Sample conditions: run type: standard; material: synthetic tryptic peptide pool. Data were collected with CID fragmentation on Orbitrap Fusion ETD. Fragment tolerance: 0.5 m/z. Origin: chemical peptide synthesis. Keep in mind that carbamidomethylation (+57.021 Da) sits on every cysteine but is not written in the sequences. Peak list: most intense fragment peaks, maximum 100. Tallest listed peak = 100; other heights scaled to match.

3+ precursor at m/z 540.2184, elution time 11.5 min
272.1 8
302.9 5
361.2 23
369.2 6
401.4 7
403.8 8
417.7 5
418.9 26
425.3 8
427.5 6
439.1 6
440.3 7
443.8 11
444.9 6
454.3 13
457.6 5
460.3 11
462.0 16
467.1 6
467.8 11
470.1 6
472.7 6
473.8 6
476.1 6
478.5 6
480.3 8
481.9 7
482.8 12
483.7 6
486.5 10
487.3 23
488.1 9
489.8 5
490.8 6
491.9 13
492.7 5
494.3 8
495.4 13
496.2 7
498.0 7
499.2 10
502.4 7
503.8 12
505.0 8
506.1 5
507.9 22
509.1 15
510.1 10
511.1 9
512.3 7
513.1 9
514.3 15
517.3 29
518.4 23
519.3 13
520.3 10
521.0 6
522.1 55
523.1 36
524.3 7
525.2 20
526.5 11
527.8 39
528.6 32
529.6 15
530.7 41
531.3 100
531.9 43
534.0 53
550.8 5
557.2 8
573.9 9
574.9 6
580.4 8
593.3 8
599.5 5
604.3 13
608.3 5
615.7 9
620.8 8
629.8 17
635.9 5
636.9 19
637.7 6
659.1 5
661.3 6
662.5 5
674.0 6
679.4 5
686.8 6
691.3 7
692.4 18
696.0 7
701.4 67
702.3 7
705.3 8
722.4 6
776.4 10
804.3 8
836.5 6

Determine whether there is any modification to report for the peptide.
None.

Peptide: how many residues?
Residues: 15.

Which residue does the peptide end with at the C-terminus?
R (arginine).

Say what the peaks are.
701.4 [y13^2]; 517.3 [y5]; 361.2 [y3]; 636.9 [y12^2]; 629.8 [b12^2]; 604.3 [y6]; 460.3 [y4]; 580.4 [b11^2]; 705.3 [y7]

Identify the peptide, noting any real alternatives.
GCEGDHEETSGVGER (high)